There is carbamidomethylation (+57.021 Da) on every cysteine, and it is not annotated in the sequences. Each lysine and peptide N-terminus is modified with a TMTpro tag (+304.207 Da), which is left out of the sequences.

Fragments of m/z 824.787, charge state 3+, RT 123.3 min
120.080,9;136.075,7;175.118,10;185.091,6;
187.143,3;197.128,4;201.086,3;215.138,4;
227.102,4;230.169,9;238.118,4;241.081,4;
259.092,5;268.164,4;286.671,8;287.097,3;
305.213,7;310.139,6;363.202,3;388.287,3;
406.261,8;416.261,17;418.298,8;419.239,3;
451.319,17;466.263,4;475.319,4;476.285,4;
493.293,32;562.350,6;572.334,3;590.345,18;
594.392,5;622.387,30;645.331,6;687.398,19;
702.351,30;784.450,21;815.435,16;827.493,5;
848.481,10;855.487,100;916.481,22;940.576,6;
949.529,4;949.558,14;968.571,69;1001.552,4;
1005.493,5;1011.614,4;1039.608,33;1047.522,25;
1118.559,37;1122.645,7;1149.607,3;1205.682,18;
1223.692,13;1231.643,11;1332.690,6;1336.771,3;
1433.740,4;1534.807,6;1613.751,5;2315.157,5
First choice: TSPPPAIATTIAMTLGNDLQR (0.99)
Bonds covered: 18 of 20
From protein: Integrator complex subunit 7 (Ints7, Q7TQK1)
Location: 643-663
Taxon: Mus musculus
Precursor neutral mass: 2471.339 Da
Order not shown by the fragments: N17-D18, L19-Q20
Peak assignments:
175.118  y1+
416.261  y3+
645.331  y5+
702.351  y6+
815.435  y7+
916.481  y8+
1047.522  y9+
1118.559  y10+
1231.643  y11+
1332.690  y12+
1433.740  y13+
406.261  b1+
493.293  b2+
590.345  b3+
687.398  b4+
784.450  b5+
855.487  b6+
968.571  b7+
1039.608  b8+
572.334  b3-H2O+
1122.645  b9-H2O+
1223.692  b10-H2O+
1336.771  b11-H2O+
562.350  a3+
827.493  a6+
940.576  a7+
1011.614  a8+
185.091  int(SP)
187.143  int(TI-CO)
197.128  int(TI-H2O)
215.138  int(TI)
287.097  int(GND)
363.202  int(PPPA)
476.285  int(PPPAI)
305.213  tag ion

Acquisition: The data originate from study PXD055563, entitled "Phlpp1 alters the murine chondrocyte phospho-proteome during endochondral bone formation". Sample species: Mus musculus. The sample: material: chondrocytes; extract: total protein (unenriched); fraction: 03. Cleaved with trypsin. Data acquired on Orbitrap Fusion Lumos.